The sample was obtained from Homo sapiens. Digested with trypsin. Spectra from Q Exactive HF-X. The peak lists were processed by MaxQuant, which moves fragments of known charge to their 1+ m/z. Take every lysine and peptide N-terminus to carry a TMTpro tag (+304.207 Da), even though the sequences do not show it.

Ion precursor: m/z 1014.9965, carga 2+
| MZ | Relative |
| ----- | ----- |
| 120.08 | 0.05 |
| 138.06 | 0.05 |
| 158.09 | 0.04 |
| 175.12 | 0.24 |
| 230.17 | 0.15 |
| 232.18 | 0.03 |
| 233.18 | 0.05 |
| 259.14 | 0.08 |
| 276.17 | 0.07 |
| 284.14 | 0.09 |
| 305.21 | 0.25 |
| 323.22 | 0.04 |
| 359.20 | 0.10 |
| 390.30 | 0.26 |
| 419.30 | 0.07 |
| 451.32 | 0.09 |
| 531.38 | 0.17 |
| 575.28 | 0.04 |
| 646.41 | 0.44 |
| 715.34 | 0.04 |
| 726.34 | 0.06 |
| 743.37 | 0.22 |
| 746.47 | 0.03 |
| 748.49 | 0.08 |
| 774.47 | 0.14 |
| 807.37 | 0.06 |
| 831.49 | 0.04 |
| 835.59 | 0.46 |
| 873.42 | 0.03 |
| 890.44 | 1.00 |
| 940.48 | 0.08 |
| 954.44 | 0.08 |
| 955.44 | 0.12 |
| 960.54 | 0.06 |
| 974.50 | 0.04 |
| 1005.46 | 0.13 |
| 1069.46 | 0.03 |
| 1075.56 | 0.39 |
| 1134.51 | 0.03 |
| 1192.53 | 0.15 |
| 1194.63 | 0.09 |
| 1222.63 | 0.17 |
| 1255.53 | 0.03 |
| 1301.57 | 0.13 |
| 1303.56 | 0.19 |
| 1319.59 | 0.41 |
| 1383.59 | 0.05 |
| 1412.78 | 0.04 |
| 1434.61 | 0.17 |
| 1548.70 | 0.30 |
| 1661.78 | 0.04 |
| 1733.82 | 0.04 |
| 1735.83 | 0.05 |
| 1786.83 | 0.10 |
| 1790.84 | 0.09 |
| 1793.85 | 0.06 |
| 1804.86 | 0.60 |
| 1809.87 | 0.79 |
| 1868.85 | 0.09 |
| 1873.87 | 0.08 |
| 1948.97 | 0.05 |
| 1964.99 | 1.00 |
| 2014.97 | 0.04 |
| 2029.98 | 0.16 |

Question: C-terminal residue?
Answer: It is arginine (R).

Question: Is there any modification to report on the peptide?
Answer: Yes, this peptide carries oxidation on M13.

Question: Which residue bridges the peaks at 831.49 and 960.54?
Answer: Gap of 129.05 observed, consistent with residue mass 129.04 for glutamate (E).

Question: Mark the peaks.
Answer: 890.44 y8-CH4SO | 646.41 b3 | 1319.59 y12-CH4SO | 1075.56 b7 | 390.30 a1 | 305.21 whole tag | 175.12 y1 | 743.37 y7-CH4SO | 531.38 b2 | 1222.63 b8 | 1434.61 y13-CH4SO | 774.47 b4 | 1005.46 y9-CH4SO | 359.20 y3-CH4SO | 1194.63 a8 | 954.44 y8 | 259.14 y2-NH3 | 276.17 y2 | 807.37 y7 | 960.54 b6 | 1383.59 y12 | 120.08 immonium F | 1735.83 b13-H2O | 575.28 y5-CH4SO | 831.49 b5 | 158.09 y1-NH3 | 1069.46 y9 | 1255.53 y11 | 746.47 a4 | 1134.51 y10-CH4SO

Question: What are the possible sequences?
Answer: ILDQGEDFPASEM(+15.99)TR [0.99]

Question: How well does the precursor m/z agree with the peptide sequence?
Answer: Since the calculated m/z is 1014.9970, the error works out to -0.5 ppm.

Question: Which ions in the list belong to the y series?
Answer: y1, y2, y7, y8, y9, y11 and y12.

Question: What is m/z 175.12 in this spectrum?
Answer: m/z 175.12 is assigned as y1, that is, the last residue (R), charge 1+.

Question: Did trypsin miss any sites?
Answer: Missed cleavages: none.